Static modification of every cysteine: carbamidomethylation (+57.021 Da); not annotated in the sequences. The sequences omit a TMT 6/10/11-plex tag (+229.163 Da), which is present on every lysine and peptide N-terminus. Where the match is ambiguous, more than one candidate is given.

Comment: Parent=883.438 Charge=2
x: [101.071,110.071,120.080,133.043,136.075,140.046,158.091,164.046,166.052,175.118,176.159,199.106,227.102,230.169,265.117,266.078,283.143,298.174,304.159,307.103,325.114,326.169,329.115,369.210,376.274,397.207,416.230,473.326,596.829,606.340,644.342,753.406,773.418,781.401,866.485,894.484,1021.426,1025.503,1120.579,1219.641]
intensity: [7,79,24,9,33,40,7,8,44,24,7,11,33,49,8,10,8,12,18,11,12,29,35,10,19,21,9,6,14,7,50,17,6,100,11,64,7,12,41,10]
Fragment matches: {"166.052": "y1 +M(+15.99)", "329.115": "y2 +Y", "416.230": "b2 +GE", "644.342": "b4 +LD", "781.401": "b5 +H", "894.484": "b6 +L", "1120.579": "b8 +PE", "1219.641": "b9 +V", "265.117": "y2-CH4SO", "753.406": "a5", "866.485": "a6", "199.106": "int PE-CO", "227.102": "int PE", "326.169": "int PEV", "397.207": "int PEVA", "110.071": "Imm-H", "120.080": "Imm-F", "136.075": "Imm-Y", "230.169": "cleaved tag"}
First choice: GELDHLPEVAFYM(+15.99)
Estimated confidence: almost certain
Other possibilities: none found
Modified residues: oxidation on M13; Formula: C78[13C]4H121N16[15N]O24S; Matched intensity: 72%; Bond coverage: 8 of 12; Precursor neutral mass: 1764.861 Da; Peptide ends: one end was not made by the enzyme

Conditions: Sample species: Nematostella vectensis. Recorded for this sample: material: decellularized mesoglea (extracellular matrix). enzyme=trypsin. MS/MS acquired on Q Exactive.